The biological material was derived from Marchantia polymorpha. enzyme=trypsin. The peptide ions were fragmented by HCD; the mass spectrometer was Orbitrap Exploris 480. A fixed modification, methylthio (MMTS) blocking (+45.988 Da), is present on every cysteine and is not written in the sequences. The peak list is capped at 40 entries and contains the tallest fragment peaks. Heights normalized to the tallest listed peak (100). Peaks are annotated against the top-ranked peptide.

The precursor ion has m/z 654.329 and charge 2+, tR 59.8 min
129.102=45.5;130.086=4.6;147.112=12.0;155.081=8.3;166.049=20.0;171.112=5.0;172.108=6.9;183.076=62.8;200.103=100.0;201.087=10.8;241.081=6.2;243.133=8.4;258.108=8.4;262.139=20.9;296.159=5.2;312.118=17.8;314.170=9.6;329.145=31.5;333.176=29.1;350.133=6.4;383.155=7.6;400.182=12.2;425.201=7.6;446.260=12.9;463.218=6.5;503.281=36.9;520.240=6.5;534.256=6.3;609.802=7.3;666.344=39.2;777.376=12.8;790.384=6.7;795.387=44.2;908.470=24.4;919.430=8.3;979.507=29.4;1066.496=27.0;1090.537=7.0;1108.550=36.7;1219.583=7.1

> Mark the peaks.
200.10: b2, 183.08: b2-NH3, 129.10: y1-H2O, 795.39: y7, 666.34: y6, 503.28: y5, 1108.55: y10, 329.15: b3, 979.51: y9, 333.18: y3, 908.47: y8, 262.14: y2, 312.12: b3-NH3, 446.26: y4, 777.38: y7-H2O, 400.18: b4, 147.11: y1, 201.09: int(EA), 314.17: int(EAI), 243.13: int(IE), 258.11: int(QE), 383.16: b4-NH3, 609.80: y11-H2O++, 1219.58: y11-NH3, 1090.54: y10-H2O, 172.11: a2, 463.22: int(IEYG), 350.13: int(EYG), 296.16: int(EAI-H2O), 171.11: int(GL), 130.09: y1-NH3

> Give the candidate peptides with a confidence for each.
AQEAIEYGLADK (0.99)

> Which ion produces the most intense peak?
You are looking at b2 at m/z 200.103, which corresponds to the first 2 residues (AQ), charge 1+.

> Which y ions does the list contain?
y1, y2, y3, y4, y5, y6, y7, y8, y9 and y10.

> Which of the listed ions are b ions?
b2, b3 and b4.

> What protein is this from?
ATP-dependent Clp protease proteolytic subunit (AXG93_4735s1030, A0A176WNJ4), residues 349 to 360.